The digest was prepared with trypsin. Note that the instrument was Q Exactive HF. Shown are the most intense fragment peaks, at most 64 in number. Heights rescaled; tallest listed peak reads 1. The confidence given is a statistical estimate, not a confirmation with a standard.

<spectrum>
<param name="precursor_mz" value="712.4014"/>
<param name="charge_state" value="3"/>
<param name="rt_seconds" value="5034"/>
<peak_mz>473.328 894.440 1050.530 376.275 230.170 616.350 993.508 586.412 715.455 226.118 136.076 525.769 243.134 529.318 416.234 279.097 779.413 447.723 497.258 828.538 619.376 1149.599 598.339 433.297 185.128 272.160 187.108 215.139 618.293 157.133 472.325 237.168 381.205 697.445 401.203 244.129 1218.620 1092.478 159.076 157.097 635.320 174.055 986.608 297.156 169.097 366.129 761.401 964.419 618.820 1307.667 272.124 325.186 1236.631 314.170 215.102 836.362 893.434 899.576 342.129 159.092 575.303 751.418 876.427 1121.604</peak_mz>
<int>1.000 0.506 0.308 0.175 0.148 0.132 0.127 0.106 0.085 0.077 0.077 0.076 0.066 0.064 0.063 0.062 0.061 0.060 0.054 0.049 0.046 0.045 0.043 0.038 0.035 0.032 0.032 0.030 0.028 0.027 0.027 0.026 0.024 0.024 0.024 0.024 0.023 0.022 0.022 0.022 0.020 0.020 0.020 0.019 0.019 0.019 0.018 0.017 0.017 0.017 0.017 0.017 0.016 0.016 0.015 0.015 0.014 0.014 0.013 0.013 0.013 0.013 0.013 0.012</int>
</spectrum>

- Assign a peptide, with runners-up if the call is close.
  #1 (tmt)-ADLSYDVGVSALEIPK(tmt), 99%

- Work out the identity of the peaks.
  473.328 [y2] | 894.440 [b6] | 1050.530 [b8] | 376.275 [y1] | 230.170 [intact tag] | 616.350 [b4] | 993.508 [b7] | 586.412 [y3] | 715.455 [y4] | 226.118 [internal-GVS-H2O] | 136.076 [Y immonium] | 243.134 [internal-LE] | 529.318 [b3] | 416.234 [b2] | 279.097 [internal-YD] | 779.413 [b5] | 828.538 [y5] | 1149.599 [b9] | 598.339 [b4-H2O] | 185.128 [internal-AL] | 272.160 [internal-SAL] | 187.108 [internal-VS] | 215.139 [internal-LE-CO] | 157.133 [internal-AL-CO] | 237.168 [y2 2+] | 697.445 [y4-H2O] | 401.203 [internal-SALE] | 244.129 [internal-GVS] | 1218.620 [b10-H2O] | 159.076 [internal-SA] | 157.097 [internal-VG] | 986.608 [y7] | 169.097 [internal-VS-H2O] | 366.129 [internal-SYD] | 761.401 [b5-H2O] | 1307.667 [b11] | 272.124 [internal-DVG] | 1236.631 [b10] | 314.170 [internal-ALE] | 215.102 [internal-DV] | 899.576 [y6] | 751.418 [a5] | 876.427 [b6-H2O] | 1121.604 [a9]

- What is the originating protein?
  Histidine-rich glycoprotein (hrg, A0A915VF08), residues 223 to 238.